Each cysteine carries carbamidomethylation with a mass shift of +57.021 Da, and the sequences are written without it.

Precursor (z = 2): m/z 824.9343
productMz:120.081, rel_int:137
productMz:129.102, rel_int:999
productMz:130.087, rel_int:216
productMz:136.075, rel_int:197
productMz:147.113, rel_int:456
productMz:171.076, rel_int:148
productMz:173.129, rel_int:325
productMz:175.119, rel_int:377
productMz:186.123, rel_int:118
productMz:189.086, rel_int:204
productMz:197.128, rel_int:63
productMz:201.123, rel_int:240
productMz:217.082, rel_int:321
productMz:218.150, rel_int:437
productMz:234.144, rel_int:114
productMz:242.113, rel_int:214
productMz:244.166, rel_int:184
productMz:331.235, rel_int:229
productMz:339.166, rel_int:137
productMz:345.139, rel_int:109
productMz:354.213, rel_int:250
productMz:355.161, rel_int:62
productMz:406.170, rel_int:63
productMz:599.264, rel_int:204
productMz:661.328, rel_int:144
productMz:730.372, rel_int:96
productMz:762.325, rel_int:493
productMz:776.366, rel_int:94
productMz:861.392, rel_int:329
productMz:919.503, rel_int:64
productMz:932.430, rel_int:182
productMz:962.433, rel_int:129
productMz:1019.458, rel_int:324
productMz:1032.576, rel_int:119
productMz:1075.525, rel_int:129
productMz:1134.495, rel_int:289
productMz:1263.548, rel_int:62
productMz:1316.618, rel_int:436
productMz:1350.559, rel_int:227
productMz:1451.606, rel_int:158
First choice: SEQSGKLECLSVLAK (99%)
Calculated monoisotopic mass: 1647.8502 Da
Explained intensity: 38%
Stretches of unproven order: S1-E2, S4-K6, E8-V12
Ions assigned:
129.102 y1-H2O
147.113 y1
218.150 y2
217.082 b2
201.123 y2-NH3
331.235 y3
130.087 y1-NH3
189.086 a2
1032.576 y9
345.139 b3
730.372 b7

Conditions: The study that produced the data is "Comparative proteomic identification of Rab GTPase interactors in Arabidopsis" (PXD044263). Sample species: Arabidopsis thaliana. Recorded for this sample: strain: Col-0; material: roots; treatment: naphthyl acetic acid; dose: 5 µM; time: 3 days after treatment (17 days growth); medium: 0.3x Murashige and Skoog, 1% sucrose, liquid; extract: anti-GFP co-immunoprecipitation of crosslinked microsomes. Protease for the digest: trypsin. Analysis was carried out on Q Exactive.